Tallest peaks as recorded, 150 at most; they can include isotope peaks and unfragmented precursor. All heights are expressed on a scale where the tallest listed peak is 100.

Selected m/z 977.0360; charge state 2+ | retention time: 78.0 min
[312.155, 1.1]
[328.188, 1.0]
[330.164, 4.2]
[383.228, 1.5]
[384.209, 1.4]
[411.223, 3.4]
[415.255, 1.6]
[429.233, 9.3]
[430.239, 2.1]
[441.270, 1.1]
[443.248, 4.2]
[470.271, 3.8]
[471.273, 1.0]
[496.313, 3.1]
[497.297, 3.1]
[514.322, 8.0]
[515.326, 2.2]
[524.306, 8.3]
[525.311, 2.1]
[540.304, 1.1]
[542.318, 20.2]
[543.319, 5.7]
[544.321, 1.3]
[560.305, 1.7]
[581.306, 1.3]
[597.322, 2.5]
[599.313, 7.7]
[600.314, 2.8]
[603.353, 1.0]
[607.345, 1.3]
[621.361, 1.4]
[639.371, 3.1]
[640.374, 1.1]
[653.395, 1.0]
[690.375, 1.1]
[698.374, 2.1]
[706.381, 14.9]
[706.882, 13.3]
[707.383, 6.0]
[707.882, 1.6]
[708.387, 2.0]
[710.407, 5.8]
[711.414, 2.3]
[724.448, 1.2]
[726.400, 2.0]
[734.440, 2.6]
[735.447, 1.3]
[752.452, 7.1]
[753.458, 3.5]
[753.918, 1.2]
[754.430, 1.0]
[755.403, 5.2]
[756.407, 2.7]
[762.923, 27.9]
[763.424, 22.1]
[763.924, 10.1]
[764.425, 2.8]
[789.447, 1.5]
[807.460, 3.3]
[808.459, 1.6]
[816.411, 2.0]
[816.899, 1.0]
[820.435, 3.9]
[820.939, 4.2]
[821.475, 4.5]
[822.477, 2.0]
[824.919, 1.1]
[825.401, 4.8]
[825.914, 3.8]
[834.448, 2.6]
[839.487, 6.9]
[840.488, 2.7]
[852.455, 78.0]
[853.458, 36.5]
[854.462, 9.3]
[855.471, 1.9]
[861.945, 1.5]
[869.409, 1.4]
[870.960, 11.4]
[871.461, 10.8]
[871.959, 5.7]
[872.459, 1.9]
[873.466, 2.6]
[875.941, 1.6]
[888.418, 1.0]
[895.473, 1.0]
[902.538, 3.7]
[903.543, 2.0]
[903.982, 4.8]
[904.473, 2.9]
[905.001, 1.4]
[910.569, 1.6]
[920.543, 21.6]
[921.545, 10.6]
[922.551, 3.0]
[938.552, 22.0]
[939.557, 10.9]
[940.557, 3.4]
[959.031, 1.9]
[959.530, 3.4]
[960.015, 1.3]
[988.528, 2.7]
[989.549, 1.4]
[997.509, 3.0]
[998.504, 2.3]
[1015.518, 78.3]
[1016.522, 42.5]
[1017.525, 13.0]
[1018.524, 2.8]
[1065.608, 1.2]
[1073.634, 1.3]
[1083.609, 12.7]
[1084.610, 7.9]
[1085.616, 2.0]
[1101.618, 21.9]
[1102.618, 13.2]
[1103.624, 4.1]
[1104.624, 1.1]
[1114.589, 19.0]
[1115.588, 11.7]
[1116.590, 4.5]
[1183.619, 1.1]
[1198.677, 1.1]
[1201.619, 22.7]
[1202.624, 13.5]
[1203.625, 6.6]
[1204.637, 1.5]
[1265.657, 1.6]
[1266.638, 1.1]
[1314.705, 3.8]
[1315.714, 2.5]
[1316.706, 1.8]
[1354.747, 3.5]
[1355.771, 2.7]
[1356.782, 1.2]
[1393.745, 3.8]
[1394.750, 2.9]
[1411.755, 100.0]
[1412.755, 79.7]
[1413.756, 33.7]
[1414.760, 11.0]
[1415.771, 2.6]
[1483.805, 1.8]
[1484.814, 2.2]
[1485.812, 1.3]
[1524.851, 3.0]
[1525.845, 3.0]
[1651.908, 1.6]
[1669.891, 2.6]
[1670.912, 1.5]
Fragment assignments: y4 (470.271); y5 +E (599.313); y6 +V (698.374); y7 +G (755.403); y8 +P (852.455); y9 +Y (1015.518); y10 +V (1114.589); y11 +S (1201.619); y12 +L (1314.705); y13 +P (1411.755); y13^2 (706.381); y14 +L (1524.851); y14^2 (762.923); y15^2 +D (820.435); y16^2 +T (870.960); b4 (429.233); b5 +L (542.318); b6 +P (639.371); b7 +L (752.452); b8 +S (839.487); b9 +V (938.552); b10 +Y (1101.618); b11 +P (1198.677); b13 +GV (1354.747); b14 +E (1483.805); b16 +SV (1669.891); b17^2 +H (903.982); y5-18 (581.306); y8-18 (834.448); y9-18 (997.509); y11-18 (1183.619); y13-18 (1393.745); y14-18^2 (753.918); b4-18 (411.223); b5-18 (524.306); b6-18 (621.361); b7-18 (734.440); b8-18 (821.475); b9-18 (920.543); b10-18 (1083.609); a5 (514.322); int(LTD-18) (312.155); int(LTD) (330.164); int(LTDL) (443.248); int(PLSVY) (560.305); b4 M+1 (430.239); y4 M+1 (471.273); a5 M+1 (515.326); b5-18 M+1 (525.311); b5 M+1 (543.319); b5 M+2 (544.321); y5 M+1 (600.314); b6 M+1 (640.374); y13^2 M+1 (706.882); y13^2 M+2 (707.383); y13^2 M+3 (707.882); b7-18 M+1 (735.447); b7 M+1 (753.458); y7 M+1 (756.407); y14^2 M+1 (763.424); y14^2 M+2 (763.924); y14^2 M+3 (764.425); y15^2 M+1 (820.939); b8-18 M+1 (822.477); b8 M+1 (840.488); y8 M+1 (853.458); y8 M+2 (854.462); y8 M+3 (855.471); y16^2 M+1 (871.461); y16^2 M+2 (871.959); y16^2 M+3 (872.459); b9-18 M+1 (921.545); b9-18 M+2 (922.551); b9 M+1 (939.557); b9 M+2 (940.557); y9-18 M+1 (998.504); y9 M+1 (1016.522); y9 M+2 (1017.525); y9 M+3 (1018.524); b10-18 M+1 (1084.610); b10-18 M+2 (1085.616); b10 M+1 (1102.618); b10 M+2 (1103.624); b10 M+3 (1104.624); y10 M+1 (1115.588); y10 M+2 (1116.590); y11 M+1 (1202.624); y11 M+2 (1203.625); y11 M+3 (1204.637); y12 M+1 (1315.714); y12 M+2 (1316.706); y13-18 M+1 (1394.750); y13 M+1 (1412.755); y13 M+2 (1413.756); y13 M+3 (1414.760); b14 M+1 (1484.814); b14 M+2 (1485.812); y14 M+1 (1525.845)
Leading candidate: VLTDLPLSVYPGVESVHK
Probability correct: 99%
Modified residues: none
Formula: C90H145N21O27
Theoretical neutral mass: 1952.0619 Da
Bonds covered: 15 of 17

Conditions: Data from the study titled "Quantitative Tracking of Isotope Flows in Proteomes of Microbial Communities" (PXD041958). The study develops a proteomic stable isotope probing method that identifies and quantifies 15N incorporation into thousands of proteins from microbial community samples. It was validated with acid mine drainage biofilm standards of known 15N enrichment and then used to follow 15N flow from established into regrowing biofilms over time. These runs are repeat injections of one dynamic SIP sample at the first time point. The sample: organism: acid mine drainage microbial community; material: biofilm; time: time point 0; setting: laboratory bioreactor, 40 °C, aerobic. enzyme=trypsin. Run on LTQ Orbitrap Velos, fragmented with CID.